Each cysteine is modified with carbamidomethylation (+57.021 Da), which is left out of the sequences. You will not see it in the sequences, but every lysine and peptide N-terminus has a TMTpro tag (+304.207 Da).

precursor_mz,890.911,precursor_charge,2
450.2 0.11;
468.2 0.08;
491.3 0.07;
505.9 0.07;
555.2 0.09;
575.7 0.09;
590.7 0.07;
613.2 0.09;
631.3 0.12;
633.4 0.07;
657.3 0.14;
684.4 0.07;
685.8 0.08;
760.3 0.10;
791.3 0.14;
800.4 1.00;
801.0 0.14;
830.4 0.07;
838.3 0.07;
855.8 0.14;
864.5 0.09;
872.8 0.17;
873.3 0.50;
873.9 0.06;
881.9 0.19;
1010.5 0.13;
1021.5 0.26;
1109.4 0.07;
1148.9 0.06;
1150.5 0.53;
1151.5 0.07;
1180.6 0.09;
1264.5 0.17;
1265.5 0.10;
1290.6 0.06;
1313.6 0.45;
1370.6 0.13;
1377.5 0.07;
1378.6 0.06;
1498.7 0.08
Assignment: WAACEVEYGQTY (firm)
Formula: C74[13C]7H114N16[15N]2O25S | Theoretical neutral mass: 1779.8099 Da | Bond coverage: 7 of 11 | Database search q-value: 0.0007 | Protein: Uncharacterized protein (KY5_0564c, A0A291Q1W3) | Location: 66-77 | Species: Streptomyces formicae | Specificity: one end was not made by the enzyme | Residues whose order the peaks leave open: C4-V6, T11-Y12
Fragment ions:
450.2 0.11 "y4-H2O";
468.2 0.08 "y4";
491.3 0.07 "b1";
505.9 0.07 "unassigned";
555.2 0.09 "unassigned";
575.7 0.09 "unassigned";
590.7 0.07 "unassigned";
613.2 0.09 "y5-H2O";
631.3 0.12 "y5";
633.4 0.07 "b3";
657.3 0.14 "unassigned";
684.4 0.07 "unassigned";
685.8 0.08 "unassigned";
760.3 0.10 "y6";
791.3 0.14 "unassigned";
800.4 1.00 "unassigned";
801.0 0.14 "unassigned";
830.4 0.07 "unassigned";
838.3 0.07 "unassigned";
855.8 0.14 "unassigned";
864.5 0.09 "unassigned";
872.8 0.17 "unassigned";
873.3 0.50 "unassigned";
873.9 0.06 "unassigned";
881.9 0.19 "precursor-H2O++";
1010.5 0.13 "unassigned";
1021.5 0.26 "b6";
1109.4 0.07 "unassigned";
1148.9 0.06 "unassigned";
1150.5 0.53 "b7";
1151.5 0.07 "b7 13C";
1180.6 0.09 "unassigned";
1264.5 0.17 "unassigned";
1265.5 0.10 "unassigned";
1290.6 0.06 "y11";
1313.6 0.45 "b8";
1370.6 0.13 "b9";
1377.5 0.07 "unassigned";
1378.6 0.06 "unassigned";
1498.7 0.08 "b10"

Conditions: Biological source: Streptomyces formicae. The peptides come from proteins digested with trypsin. Run on Orbitrap Eclipse, fragmented with CID. Fragments were measured at unit resolution, so match them within 0.5 m/z.